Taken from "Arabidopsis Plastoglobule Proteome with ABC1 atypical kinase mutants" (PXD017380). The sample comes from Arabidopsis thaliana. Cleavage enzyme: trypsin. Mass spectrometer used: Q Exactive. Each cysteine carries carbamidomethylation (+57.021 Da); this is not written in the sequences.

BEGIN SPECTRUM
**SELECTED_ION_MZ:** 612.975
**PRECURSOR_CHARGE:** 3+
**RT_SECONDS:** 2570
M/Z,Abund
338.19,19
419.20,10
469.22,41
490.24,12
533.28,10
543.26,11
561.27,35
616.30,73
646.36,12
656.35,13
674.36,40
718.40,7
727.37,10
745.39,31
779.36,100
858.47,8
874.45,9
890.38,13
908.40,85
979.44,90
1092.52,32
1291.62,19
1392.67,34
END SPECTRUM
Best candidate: LAPYTGAALAEYFMYR (99%)
Elemental formula: C87H125N19O23S | Theoretical neutral mass: 1835.8916 Da | Backbone bonds with an ion: 10 of 15 | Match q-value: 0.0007 | Species: Arabidopsis thaliana | Neutral mass: 1835.903 Da | Cleavage: one end was not made by the enzyme
Fragment matches: 338.19 = y2 | 419.20 = int(PYTG) | 469.22 = y3 | 490.24 = int(PYTGA) | 561.27 = int(PYTGAA) | 616.30 = y4 | 646.36 = a7 | 656.35 = b7-18 | 674.36 = b7 | 727.37 = b8-18 | 745.39 = b8 | 779.36 = y5 | 858.47 = b9 | 890.38 = y6-18 | 908.40 = y6 | 979.44 = y7 | 1092.52 = y8 | 1291.62 = y11 | 1392.67 = y12